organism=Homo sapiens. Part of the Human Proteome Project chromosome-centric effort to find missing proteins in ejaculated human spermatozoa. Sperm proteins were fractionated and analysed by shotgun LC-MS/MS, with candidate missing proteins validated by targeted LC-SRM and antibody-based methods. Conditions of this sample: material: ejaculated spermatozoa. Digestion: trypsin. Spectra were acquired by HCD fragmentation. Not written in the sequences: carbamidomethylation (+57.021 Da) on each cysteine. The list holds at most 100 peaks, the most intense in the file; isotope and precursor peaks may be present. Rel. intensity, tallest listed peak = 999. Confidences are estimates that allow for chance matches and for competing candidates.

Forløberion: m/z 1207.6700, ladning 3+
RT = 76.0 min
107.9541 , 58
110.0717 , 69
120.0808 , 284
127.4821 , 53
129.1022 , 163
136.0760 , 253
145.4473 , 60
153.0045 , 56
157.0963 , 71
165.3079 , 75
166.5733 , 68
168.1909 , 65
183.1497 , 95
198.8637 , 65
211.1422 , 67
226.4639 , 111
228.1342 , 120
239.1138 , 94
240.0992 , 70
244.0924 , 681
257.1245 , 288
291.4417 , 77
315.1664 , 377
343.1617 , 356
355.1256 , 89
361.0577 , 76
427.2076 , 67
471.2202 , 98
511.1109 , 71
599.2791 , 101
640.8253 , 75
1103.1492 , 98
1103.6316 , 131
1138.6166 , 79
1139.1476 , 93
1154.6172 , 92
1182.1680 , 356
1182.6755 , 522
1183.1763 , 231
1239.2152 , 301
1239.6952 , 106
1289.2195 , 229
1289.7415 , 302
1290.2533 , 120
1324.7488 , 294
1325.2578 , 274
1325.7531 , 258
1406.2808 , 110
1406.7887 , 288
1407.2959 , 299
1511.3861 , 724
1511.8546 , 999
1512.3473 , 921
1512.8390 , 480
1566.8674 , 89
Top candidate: DAGVQQPIYATISAGVVN[Deamidated]TIFTLLSLFLVERAGR
Posterior probability: 85%
Mods: deamidation on N18
Chemical formula: C165H266N42O49
Monoisotopic mass: 3619.9614 Da
Precursor neutral mass: 3619.988 Da
Matched peaks: 1103.6316 (y20²⁺); 1139.1476 (y21²⁺); 1239.2152 (y23²⁺); 1289.7415 (y24²⁺); 1406.7887 (y26²⁺); 1511.8546 (y28²⁺); 244.0924 (b3); 343.1617 (b4); 471.2202 (b5); 599.2791 (b6); 1566.8674 (y29-H2O²⁺); 315.1664 (a4); 129.1022 (internal GV-CO); 157.0963 (internal GV); 183.1497 (internal PI-CO); 211.1422 (internal PI); 228.1342 (internal VQ); 257.1245 (internal QQ); 120.0808 (Imm-F); 136.0760 (Imm-Y); 1290.2533 (y24²⁺ isotope); 1407.2959 (y26²⁺ isotope); 1512.3473 (y28²⁺ isotope); 1512.8390 (y28²⁺ 2nd isotope)